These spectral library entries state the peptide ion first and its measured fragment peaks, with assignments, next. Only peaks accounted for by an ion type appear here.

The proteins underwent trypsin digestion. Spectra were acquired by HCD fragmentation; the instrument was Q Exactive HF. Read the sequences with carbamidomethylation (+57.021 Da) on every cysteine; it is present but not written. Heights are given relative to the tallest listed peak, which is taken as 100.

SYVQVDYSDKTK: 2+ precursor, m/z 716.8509
129.103 : 3.9 [y1-H2O+], 136.076 : 9.9 [immonium Y], 223.108 : 79.1 [a2+], 228.135 : 33.2 [internal VQ], 248.161 : 7.7 [y2+], 251.103 : 100.0 [b2+], 350.171 : 26.5 [b3+], 376.258 : 10.7 [y3+], 478.231 : 11.2 [b4+], 533.264 : 3.4 [y9-H2O++],
533.759 : 10.3 [y9-NH3++], 542.266 : 3.2 [y9++], 578.319 : 8.7 [y5+], 591.805 : 20.0 [y10++], 741.382 : 16.1 [y6+], 856.402 : 41.2 [y7+], 955.473 : 50.2 [y8+], 1065.528 : 4.1 [y9-H2O+], 1066.499 : 17.9 [y9-NH3+], 1083.533 : 29.9 [y9+],
1182.599 : 19.4 [y10+]
P(correct): 99%

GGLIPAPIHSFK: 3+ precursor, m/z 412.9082
110.071 : 5.1 [immonium H], 120.081 : 6.6 [immonium F], 129.102 : 16.3 [y1-H2O+], 141.102 : 76.7 [internal PA-CO], 147.113 : 5.1 [y1+], 169.097 : 56.1 [internal PA], 183.148 : 6.2 [internal IP-CO], 200.138 : 4.0 [a3+], 211.144 : 5.1 [internal IP], 228.134 : 75.6 [b3+],
313.223 : 18.5 [a4+], 341.216 : 4.9 [b4+], 348.202 : 7.1 [internal PIH], 364.709 : 26.0 [y6++], 381.214 : 5.1 [y3+], 400.228 : 5.8 [y7++], 448.754 : 20.6 [y8++], 500.262 : 5.7 [y4-H2O+], 518.273 : 23.9 [y4+], 631.354 : 4.5 [y5+],
728.409 : 100.0 [y6+], 799.444 : 14.0 [y7+]
P(correct): 99%